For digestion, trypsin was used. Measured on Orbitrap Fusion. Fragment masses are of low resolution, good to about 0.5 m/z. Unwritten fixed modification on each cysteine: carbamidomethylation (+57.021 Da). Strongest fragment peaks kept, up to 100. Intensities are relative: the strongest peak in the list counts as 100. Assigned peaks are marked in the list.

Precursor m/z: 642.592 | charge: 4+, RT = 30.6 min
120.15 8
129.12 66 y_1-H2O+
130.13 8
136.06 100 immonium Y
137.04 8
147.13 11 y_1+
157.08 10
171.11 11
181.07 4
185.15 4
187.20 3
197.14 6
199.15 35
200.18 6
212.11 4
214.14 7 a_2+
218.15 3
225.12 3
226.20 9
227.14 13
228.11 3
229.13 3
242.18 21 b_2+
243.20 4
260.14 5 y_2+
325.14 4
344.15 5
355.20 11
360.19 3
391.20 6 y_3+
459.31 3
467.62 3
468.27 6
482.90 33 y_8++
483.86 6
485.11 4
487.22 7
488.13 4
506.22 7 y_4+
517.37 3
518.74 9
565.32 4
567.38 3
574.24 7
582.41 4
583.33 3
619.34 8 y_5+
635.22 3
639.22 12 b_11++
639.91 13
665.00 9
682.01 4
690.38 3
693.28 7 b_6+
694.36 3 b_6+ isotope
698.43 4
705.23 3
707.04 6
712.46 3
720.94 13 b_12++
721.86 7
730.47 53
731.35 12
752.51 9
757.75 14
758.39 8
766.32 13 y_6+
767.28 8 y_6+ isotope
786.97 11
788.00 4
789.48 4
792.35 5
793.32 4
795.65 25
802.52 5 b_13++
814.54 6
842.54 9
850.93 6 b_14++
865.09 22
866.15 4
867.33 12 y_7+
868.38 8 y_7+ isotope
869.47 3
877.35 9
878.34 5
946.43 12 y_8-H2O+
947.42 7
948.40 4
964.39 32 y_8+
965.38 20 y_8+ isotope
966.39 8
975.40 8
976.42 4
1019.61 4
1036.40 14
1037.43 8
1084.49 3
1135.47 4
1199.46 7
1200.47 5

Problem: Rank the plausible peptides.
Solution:
- LKPKPEIQVEDYYPTFLDMLK	99%